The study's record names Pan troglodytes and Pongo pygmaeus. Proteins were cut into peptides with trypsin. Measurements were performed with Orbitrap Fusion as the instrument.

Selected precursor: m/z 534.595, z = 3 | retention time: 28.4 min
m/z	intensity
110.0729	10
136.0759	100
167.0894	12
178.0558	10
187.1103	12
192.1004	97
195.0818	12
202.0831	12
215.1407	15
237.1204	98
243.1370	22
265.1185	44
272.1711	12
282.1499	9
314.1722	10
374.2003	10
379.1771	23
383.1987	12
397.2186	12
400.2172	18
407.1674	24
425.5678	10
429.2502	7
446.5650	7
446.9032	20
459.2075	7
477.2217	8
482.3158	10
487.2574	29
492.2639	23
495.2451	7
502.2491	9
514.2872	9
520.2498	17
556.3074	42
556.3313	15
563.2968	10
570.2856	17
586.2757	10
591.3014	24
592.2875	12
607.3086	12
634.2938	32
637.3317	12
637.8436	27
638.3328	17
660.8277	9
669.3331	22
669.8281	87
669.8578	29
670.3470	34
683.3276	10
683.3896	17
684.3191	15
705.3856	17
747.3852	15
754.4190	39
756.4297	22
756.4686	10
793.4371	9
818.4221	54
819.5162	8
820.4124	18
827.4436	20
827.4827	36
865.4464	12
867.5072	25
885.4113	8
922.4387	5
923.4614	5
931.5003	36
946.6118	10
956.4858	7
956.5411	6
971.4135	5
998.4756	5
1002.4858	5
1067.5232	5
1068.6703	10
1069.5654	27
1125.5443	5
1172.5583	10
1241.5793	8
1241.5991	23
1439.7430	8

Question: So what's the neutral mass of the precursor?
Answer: Take the m/z, subtract 1.00728, multiply what remains by 3, and you get 1600.763 Da.

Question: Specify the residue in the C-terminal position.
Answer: Arginine (R)

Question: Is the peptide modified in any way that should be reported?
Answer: Yes, the peptide has oxidation on M10.

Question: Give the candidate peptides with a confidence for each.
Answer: {"YTPDGHLALM[Oxidation]SQPR": "firm"}

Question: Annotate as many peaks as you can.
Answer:
* 110.0729 = immonium H
* 136.0759 = immonium Y
* 237.1204 = a_2
* 265.1185 = b_2
* 272.1711 = y_2
* 374.2003 = y_6++
* 383.1987 = y_3-NH3
* 407.1674 = internal PDGH
* 487.2574 = y_4
* 520.2498 = internal PDGHL
* 563.2968 = y_10++
* 634.2938 = y_5
* 637.3317 = y_12-CH4SO++
* 660.8277 = y_12-NH3++
* 669.3331 = y_12++
* 747.3852 = y_6
* 754.4190 = y_7-CH4SO
* 818.4221 = y_7
* 867.5072 = y_8-CH4SO
* 931.5003 = y_8

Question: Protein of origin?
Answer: Succinyl-CoA:3-ketoacid-coenzyme A transferase (G2HGY4, Pan troglodytes), residues 174 to 187.